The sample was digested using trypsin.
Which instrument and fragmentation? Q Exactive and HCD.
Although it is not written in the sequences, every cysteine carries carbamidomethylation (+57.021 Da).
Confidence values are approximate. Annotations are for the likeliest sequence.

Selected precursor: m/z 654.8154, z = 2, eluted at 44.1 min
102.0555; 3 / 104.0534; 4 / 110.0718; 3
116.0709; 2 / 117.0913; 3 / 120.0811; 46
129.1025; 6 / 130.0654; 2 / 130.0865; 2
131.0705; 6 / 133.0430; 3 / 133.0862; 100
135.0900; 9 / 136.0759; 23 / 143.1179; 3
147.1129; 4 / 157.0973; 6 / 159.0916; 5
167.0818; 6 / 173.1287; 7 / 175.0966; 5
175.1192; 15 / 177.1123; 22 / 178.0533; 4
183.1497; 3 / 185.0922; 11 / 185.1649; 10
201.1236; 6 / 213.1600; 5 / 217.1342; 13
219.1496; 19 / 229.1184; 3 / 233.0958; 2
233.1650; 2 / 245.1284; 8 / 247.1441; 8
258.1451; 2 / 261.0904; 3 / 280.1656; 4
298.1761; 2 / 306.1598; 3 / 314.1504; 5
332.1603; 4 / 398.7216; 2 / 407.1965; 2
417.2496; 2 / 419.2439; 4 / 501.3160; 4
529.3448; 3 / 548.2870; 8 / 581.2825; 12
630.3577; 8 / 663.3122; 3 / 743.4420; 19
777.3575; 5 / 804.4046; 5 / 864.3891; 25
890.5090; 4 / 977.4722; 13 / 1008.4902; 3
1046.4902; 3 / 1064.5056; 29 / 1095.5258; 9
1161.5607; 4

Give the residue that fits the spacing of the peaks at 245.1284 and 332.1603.
A gap of 87.0319 fits serine (S), residue mass 87.0320.

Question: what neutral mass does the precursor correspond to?
1307.616 Da, the result of (m/z minus 1.00728) times 2.

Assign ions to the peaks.
175.1192 y1 +R; 306.1598 y2 +M; 419.2439 y3 +L; 548.2870 y4 +E; 663.3122 y5 +D; 777.3575 y6 +N; 864.3891 y7 +S; 977.4722 y8 +L; 1064.5056 y9 +S; 1161.5607 y10 +P; 581.2825 y10^2; 245.1284 b2 +FP; 332.1603 b3 +S; 1046.4902 y9-18; 314.1504 b3-18; 217.1342 a2; 280.1656 int PSL-18; 298.1761 int PSL; 102.0555 immonium E; 104.0534 immonium M; 120.0811 immonium F

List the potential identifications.
FPSLSNDELMR - secure, 99%